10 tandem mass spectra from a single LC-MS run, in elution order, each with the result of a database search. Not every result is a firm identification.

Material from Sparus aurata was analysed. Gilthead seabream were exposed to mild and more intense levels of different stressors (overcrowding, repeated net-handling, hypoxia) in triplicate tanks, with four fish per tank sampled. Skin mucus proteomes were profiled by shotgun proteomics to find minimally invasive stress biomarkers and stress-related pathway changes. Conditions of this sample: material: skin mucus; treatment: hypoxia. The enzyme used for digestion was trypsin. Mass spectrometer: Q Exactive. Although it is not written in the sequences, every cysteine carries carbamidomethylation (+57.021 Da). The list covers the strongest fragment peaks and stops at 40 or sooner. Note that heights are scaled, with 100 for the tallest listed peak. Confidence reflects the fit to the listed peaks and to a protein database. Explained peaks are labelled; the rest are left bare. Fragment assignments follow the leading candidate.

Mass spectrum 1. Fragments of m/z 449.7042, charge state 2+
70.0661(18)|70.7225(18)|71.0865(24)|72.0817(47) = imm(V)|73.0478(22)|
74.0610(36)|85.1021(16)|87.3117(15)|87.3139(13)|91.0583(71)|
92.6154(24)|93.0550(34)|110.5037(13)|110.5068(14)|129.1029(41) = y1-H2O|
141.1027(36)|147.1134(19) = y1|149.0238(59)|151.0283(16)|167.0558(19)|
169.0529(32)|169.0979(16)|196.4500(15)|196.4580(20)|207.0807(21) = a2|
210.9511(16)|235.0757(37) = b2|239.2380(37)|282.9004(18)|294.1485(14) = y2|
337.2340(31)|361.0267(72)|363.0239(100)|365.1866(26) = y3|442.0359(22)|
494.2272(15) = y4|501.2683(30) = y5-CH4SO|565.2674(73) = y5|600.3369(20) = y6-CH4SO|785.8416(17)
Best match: M(ox)SVAEAM(ox)K
Confidence in the match: 0.99
Alternative assignments: none in contention
Mods: oxidation on M1 and oxidation on M7
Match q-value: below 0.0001

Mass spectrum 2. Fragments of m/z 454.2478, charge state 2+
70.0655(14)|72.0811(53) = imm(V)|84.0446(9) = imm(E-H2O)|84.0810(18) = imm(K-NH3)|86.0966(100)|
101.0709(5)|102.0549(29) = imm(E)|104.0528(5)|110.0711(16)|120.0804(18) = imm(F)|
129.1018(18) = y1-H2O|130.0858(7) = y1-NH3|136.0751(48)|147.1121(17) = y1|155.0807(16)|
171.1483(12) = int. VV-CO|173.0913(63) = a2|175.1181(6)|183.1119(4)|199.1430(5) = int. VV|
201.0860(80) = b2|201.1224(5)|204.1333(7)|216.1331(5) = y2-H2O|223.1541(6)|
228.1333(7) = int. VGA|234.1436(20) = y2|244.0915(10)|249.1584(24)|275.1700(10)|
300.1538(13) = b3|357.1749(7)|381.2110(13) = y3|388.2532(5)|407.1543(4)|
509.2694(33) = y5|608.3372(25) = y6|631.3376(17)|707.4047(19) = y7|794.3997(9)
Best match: AEVVGAFSK
Confidence in the match: 0.99
Alternative assignments: none in contention
Mods: none
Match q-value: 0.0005

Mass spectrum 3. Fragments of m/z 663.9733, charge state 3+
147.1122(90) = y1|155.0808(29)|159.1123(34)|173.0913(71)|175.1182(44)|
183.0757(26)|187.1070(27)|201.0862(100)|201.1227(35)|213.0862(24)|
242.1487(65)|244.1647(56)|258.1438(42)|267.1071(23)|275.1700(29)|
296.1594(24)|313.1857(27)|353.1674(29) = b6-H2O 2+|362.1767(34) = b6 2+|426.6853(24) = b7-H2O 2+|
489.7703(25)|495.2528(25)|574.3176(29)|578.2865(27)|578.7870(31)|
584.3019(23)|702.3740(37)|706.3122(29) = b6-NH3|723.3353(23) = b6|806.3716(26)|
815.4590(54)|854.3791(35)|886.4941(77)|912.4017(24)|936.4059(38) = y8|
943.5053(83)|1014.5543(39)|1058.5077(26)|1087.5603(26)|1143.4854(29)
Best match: QELHSQM(ox)LAAETEMNNK
Confidence in the match: 0.50
Alternative assignments: QELHSQMLAAETEM(ox)NNK 0.10; something else 0.40

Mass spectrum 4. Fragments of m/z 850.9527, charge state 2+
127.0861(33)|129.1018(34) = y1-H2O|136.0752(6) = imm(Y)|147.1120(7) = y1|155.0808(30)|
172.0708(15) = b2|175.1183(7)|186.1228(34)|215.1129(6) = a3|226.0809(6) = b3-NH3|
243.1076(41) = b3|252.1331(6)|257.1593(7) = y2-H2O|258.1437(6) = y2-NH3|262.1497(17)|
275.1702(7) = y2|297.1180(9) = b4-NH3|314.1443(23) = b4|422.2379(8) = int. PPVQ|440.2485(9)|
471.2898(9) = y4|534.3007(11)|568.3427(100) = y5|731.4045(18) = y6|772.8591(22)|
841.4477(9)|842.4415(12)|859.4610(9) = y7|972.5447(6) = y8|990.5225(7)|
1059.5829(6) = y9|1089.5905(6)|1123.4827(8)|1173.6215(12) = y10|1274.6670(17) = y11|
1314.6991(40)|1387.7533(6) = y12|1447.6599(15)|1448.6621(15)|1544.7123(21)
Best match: NGAALTNSIQYPPVQK
Confidence in the match: 0.99
Alternative assignments: none in contention
Mods: none
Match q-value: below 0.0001

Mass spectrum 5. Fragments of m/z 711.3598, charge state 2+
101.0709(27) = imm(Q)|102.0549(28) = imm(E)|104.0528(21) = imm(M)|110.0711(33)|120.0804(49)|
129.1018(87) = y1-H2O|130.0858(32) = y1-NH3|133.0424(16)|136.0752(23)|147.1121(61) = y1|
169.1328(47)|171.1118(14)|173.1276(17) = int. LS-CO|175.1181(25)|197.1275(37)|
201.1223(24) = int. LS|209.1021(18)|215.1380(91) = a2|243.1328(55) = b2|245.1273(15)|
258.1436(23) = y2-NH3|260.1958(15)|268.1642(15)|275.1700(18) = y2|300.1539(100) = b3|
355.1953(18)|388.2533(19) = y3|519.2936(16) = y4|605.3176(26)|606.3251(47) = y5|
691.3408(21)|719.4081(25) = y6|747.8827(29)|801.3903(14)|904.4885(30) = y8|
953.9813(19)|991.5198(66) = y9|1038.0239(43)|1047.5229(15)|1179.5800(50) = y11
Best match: LEGMSGQLSMLQK
Confidence in the match: 0.99
Alternative assignments: none in contention
Mods: none
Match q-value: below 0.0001

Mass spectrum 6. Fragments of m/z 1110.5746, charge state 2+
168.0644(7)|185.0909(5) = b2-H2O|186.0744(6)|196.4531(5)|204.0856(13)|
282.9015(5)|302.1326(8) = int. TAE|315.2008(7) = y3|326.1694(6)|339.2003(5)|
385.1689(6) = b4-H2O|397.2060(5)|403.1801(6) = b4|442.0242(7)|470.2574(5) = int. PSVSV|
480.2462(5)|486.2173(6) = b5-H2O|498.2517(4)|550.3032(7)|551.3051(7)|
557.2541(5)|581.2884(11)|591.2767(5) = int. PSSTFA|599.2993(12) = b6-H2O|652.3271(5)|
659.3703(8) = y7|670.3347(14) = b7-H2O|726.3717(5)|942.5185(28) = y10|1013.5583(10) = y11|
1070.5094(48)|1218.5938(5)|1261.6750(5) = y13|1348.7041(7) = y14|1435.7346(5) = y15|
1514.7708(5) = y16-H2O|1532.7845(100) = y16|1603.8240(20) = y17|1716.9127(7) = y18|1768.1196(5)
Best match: TTAETLAPSSTFAPSVSVASPAK
Confidence in the match: 0.99
Alternative assignments: none in contention
Mods: none
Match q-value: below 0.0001

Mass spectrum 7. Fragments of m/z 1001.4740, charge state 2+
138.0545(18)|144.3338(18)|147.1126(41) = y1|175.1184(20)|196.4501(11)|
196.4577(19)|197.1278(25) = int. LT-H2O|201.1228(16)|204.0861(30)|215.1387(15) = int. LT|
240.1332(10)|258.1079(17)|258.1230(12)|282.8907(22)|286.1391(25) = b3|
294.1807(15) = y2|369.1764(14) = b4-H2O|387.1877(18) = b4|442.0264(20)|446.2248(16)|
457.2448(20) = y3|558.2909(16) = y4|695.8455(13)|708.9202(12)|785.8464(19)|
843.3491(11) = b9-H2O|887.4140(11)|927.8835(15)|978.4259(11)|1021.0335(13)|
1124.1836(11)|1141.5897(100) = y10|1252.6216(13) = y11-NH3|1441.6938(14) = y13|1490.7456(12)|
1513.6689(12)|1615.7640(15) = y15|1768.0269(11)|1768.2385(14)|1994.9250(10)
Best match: GDLTSSGDQPSTNLATYFK
Confidence in the match: 0.90
Alternative assignments: none in contention
Mods: none
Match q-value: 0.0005

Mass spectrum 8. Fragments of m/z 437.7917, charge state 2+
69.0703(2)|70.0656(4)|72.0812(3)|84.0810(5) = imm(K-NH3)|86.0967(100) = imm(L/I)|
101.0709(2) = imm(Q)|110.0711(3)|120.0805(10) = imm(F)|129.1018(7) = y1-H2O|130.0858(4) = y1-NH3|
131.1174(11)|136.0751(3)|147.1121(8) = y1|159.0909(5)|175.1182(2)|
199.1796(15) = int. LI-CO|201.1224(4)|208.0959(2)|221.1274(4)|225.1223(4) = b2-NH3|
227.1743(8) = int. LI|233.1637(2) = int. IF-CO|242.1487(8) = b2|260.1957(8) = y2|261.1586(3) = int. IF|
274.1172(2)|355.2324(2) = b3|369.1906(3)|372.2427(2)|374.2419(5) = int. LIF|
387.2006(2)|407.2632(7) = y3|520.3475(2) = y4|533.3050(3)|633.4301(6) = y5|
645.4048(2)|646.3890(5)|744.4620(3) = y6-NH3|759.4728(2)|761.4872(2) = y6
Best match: LQLIFLK
Confidence in the match: 0.98
Alternative assignments: none in contention
Mods: none
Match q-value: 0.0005

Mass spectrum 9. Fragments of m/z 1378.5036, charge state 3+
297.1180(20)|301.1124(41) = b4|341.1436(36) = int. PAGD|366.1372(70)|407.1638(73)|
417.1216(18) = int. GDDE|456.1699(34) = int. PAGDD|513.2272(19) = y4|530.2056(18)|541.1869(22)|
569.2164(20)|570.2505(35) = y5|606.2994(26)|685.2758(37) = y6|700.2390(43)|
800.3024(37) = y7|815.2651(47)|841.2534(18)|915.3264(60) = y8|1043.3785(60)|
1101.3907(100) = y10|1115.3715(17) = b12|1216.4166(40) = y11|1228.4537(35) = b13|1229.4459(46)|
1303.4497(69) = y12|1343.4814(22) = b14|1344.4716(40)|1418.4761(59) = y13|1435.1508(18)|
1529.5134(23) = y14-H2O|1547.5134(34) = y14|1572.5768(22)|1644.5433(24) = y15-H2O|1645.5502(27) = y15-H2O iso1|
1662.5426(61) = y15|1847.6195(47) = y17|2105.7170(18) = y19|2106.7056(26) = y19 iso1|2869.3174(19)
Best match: DGGAPAGDDEDDLDADDLDGVEEGQDEDSDGEDDDGHDEL
Confidence in the match: 0.90
Alternative assignments: none in contention
Mods: none
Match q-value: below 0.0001

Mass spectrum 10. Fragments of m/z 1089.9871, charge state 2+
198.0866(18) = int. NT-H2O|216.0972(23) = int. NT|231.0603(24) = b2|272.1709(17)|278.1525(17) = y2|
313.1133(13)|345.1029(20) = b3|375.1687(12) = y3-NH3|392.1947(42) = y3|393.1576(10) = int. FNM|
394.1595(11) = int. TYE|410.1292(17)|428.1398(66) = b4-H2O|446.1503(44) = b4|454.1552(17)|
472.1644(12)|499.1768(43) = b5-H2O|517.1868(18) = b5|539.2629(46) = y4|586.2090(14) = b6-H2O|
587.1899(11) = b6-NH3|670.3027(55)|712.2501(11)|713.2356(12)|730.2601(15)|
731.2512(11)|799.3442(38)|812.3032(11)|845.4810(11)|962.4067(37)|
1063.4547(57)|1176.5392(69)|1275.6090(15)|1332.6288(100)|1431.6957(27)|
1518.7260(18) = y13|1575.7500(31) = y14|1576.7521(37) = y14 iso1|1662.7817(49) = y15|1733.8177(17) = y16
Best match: DDNTASGAVGVLTYEM(ox)FNMK
Confidence in the match: 0.90
Alternative assignments: none in contention
Mods: oxidation on M16
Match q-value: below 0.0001